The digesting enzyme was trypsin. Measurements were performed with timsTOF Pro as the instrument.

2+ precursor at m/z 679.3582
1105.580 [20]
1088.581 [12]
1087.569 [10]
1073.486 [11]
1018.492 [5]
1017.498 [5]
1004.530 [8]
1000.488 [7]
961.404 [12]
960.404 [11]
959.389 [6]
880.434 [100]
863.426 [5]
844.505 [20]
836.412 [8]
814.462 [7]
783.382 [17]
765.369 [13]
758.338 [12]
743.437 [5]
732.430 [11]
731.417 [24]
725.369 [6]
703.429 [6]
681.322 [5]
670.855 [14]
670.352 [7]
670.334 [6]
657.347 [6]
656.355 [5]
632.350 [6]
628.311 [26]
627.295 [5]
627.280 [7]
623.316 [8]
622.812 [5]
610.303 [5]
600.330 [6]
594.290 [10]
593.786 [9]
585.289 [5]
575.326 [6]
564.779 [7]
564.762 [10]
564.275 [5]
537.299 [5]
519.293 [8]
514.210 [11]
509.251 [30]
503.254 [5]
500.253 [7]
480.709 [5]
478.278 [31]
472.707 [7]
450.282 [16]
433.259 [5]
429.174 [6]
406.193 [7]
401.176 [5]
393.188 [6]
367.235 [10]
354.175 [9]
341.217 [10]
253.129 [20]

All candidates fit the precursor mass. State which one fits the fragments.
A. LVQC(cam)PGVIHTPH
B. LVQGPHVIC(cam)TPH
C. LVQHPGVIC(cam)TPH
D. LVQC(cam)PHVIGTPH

The answer is C. b and y ions matched to peaks: 8 for A, 14 for B, 17 for C and 8 for D.

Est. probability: 0.99
Ion assignments: 253.129 y2, 341.217 b3, 354.175 y3, 367.235 PGVI internal, 450.282 a4, 478.278 b4, 509.251 y9²⁺, 514.210 y4, 564.275 y10-H2O²⁺, 564.762 y10-NH3²⁺, 575.326 b5, 622.812 y11²⁺, 627.295 y5, 628.311 PGVIC(cam)T internal, 632.350 b6, 670.352 precursor-H2O²⁺, 731.417 b7, 765.369 y7-H2O, 783.382 y7, 844.505 b8, 880.434 y8, 1004.530 b9, 1017.498 y9, 1087.569 b10-H2O, 1088.581 b10-H2O iso1, 1105.580 b10